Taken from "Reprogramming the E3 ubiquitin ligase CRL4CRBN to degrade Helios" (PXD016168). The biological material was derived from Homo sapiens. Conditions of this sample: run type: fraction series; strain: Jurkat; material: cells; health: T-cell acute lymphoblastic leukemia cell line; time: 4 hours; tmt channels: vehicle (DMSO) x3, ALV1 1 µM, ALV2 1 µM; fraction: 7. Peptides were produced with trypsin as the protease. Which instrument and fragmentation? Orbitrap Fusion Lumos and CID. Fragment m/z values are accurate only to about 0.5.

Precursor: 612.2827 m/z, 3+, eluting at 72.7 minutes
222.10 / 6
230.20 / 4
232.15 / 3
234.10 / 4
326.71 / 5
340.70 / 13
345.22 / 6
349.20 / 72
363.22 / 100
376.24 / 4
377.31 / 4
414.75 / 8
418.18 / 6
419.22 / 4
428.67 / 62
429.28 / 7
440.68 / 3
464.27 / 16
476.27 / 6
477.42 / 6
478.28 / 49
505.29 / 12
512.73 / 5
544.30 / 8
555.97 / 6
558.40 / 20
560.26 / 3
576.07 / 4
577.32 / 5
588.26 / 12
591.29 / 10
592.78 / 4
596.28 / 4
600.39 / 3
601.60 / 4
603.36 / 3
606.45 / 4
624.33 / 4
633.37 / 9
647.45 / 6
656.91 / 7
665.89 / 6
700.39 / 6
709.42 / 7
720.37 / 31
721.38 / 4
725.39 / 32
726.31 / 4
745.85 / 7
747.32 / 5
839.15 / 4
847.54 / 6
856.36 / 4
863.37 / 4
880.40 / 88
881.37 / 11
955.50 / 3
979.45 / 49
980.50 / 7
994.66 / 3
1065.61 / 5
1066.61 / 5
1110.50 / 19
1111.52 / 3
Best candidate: (+229.16)-DGWHMVC(+57.02)SQSWGR
Reliability: very high
Calculated mass: 1833.8242 Da
Share of listed intensity explained: 68%
Cleavages seen: 10 of 12
Species: Homo sapiens
Fragment assignments: y2 at 232.15, b1 at 345.22, b4++ at 363.22, y3 at 418.18, b5++ at 428.67, y7++ at 440.68, b6++ at 478.28, y4 at 505.29, y9++ at 555.97, b7++ at 558.40, a3 at 560.26, b3 at 588.26, y10++ at 624.33, y5 at 633.37, b9++ at 665.89, y6 at 720.37, y6 isotope at 721.38, b4 at 725.39, b4 isotope at 726.31, y12++ at 745.85, b5 at 856.36, y7-NH3 at 863.37, y7 at 880.40, y7 isotope at 881.37, b6 at 955.50, y8 at 979.45, y8 isotope at 980.50, y9 at 1110.50, y9 isotope at 1111.52